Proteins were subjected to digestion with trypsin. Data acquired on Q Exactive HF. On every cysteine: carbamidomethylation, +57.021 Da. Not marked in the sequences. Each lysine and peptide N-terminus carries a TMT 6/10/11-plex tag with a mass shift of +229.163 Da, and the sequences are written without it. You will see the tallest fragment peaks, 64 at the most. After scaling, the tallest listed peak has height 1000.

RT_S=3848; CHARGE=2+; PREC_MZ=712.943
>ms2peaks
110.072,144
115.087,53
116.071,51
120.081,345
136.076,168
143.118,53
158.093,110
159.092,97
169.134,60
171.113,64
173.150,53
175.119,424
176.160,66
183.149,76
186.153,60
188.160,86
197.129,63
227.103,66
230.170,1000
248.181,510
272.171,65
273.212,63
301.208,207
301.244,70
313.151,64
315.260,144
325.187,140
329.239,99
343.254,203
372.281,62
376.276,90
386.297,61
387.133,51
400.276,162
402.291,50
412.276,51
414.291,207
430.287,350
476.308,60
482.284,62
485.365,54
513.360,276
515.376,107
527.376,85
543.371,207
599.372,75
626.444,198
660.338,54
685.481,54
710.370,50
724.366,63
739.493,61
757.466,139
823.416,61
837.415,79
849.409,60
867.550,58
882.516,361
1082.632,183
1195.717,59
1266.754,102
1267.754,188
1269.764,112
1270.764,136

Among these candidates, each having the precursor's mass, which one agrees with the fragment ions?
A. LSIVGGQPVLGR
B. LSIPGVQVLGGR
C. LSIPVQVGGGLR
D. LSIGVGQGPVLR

C

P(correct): 0.99
Interpreted peaks:
158.093  y1-NH3
175.119  y1
230.170  tag ion
315.260  a1
325.187  int PVQ
343.254  b1
402.291  a2
412.276  b2-H2O
430.287  b2
515.376  a3
543.371  b3
739.493  b5
867.550  b6
882.516  y9
1082.632  y11